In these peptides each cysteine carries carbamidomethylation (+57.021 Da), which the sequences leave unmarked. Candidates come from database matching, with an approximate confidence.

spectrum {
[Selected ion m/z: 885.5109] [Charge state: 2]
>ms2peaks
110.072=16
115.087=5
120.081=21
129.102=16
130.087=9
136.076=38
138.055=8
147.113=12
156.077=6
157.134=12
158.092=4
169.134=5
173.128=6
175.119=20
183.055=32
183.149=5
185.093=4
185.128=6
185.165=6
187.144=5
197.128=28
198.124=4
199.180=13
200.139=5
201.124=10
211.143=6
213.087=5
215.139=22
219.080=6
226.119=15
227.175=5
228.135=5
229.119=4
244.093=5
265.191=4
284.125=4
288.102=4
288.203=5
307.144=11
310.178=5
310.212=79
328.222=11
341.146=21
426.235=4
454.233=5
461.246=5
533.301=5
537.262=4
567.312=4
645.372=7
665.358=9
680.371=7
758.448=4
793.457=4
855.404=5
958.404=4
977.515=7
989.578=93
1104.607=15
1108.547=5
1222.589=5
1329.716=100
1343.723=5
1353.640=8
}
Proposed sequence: ITIIPQDPVLFSGTLR (0.99)
PTMs: none
Formula: C82H136N20O23
Precursor mass error: -0.8 ppm
Share of listed intensity explained: 63%
Cleavages seen: 10 of 15
Interpreted peaks: 120.081 imm(F); 158.092 y1-17; 175.119 y1; 183.149 internal IP-28; 185.093 internal DP-28; 187.144 a2; 197.128 b2-18; 198.124 internal PQ-28; 199.180 internal II-28; 211.143 internal IP; 213.087 internal DP; 215.139 b2; 226.119 internal PQ; 227.175 internal II; 244.093 internal QD; 288.203 y2; 310.212 b3-18; 328.222 b3; 341.146 internal PQD; 454.233 internal IPQD; 533.301 y5; 665.358 y12^2+; 680.371 y6; 793.457 y7; 989.578 y9; 1104.607 y10; 1329.716 y12

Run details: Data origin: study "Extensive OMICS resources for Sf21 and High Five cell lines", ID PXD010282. Species listed for the study: Spodoptera frugiperda and Trichoplusia ni. Conditions of this sample: strain: Sf21; material: cells; extract: tryptic peptides, high pH reversed-phase prefractionated; method: MaxQuant Andromeda peak list, HCD FTMS. The protease used was trypsin. These are deconvoluted peaks, so an ion of higher charge, the precursor included, can appear at its 1+ m/z.